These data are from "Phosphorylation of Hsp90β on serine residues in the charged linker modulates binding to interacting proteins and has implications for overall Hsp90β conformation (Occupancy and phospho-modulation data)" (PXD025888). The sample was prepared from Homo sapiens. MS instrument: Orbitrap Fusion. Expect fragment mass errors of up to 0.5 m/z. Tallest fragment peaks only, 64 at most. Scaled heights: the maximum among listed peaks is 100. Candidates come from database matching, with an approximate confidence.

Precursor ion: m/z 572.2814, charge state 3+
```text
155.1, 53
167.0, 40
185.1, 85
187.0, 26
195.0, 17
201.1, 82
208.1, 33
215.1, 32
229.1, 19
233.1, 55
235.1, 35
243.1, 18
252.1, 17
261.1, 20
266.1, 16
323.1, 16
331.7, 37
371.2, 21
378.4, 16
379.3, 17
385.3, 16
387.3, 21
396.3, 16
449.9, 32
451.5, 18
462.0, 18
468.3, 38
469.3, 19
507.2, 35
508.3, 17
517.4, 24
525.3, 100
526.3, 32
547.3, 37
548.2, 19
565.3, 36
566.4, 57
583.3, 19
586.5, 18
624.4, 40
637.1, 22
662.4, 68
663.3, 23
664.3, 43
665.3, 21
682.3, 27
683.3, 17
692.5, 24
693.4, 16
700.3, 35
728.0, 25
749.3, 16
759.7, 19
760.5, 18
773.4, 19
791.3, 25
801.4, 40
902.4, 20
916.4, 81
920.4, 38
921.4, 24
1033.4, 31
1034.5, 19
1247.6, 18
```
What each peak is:
ion	m/z
y5	525.3
y6	662.4
precursor-H2O(3+)	566.4
a2	233.1
y1	155.1
y11(2+) or b11(2+)	624.4
y8	920.4
y4	468.3
y6(2+)	331.7
b5-H2O	565.3
b4(2+) or y4(2+)	235.1
y5 13C	526.3
y9	1033.4
b6	682.3
y13(2+)	728.0
y7	791.3
y12(2+)	692.5
y8 13C	921.4
y9(2+)	517.4
y6 13C	663.3
y3	371.2
y7-H2O(2+)	387.3
b2	261.1
y8-H2O	902.4
b5	583.3
y9 13C	1034.5
y7-H2O	773.4
b2-H2O	243.1
y11 or b11	1247.6
y10(3+)	378.4
y2-H2O	266.1
y7(2+)	396.3
Best match: EMAK(+8.01)DVIEEHGPSEK(+8.01)
Confidence: 0.99
Runners-up: n/a
Mods: a heavy SILAC label on K4 and a heavy SILAC label on K15
Molecular formula: C59[13C]12H115N15[15N]4O27S
Precursor error: +0.5 ppm
Matched intensity: 52%
Cleavages seen: 11 of 14
Taxon: Homo sapiens